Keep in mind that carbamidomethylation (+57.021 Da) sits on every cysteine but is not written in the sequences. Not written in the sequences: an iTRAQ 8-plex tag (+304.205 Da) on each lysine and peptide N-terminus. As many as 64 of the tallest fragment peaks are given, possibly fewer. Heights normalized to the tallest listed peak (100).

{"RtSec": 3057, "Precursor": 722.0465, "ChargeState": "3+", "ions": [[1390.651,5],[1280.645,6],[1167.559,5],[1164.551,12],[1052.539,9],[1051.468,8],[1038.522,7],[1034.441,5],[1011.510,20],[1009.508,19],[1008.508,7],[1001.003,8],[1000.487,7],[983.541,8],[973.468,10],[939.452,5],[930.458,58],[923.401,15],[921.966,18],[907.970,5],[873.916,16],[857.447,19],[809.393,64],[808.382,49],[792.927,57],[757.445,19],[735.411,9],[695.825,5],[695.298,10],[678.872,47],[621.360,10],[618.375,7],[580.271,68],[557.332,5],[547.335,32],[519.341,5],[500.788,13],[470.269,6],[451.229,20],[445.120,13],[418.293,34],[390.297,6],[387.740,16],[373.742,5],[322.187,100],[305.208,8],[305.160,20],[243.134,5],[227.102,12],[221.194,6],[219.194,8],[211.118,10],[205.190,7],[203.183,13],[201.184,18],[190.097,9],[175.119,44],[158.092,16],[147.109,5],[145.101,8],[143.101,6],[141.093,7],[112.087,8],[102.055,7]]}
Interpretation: LEARPELQDLDEEFR
Match confidence: 99%
Chemical formula: C87[13C]7H150N25[15N]O32 | Monoisotopic mass: 2163.1115 Da | Precursor error: +2.9 ppm | Intensity explained: 74% | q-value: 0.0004 | From protein: WASH complex subunit 5 (Washc5, A0A8I6AFP0)
Annotated peaks: 102.055: immonium E, 112.087: immonium R-NH3, 158.092: y1-NH3, 175.119: y1, 227.102: PE internal, 243.134: EL internal, 305.160: y2-NH3, 305.208: tag ion, 322.187: y2, 387.740: b4^2, 390.297: a1, 418.293: b1, 451.229: y3, 500.788: b6^2, 519.341: a2, 547.335: b2, 557.332: b7^2, 580.271: y4, 618.375: b3, 621.360: b8^2, 678.872: b9^2, 695.298: y5, 695.825: y11^2, 735.411: b10^2, 757.445: b4-NH3, 792.927: b11^2, 808.382: y6, 809.393: y13^2, 857.447: b12^2, 873.916: y14^2, 921.966: b13^2, 923.401: y7, 983.541: b6-NH3, 1034.441: y8-NH3, 1051.468: y8, 1164.551: y9, 1390.651: y11

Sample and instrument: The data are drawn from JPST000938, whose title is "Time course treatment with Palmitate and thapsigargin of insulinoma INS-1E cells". The specimen is from Rattus rattus. Recorded for this sample: material: INS-1E insulinoma cells; strain: INS-1E. enzyme=trypsin. Instrument: LTQ Orbitrap Velos (fragmentation by HCD).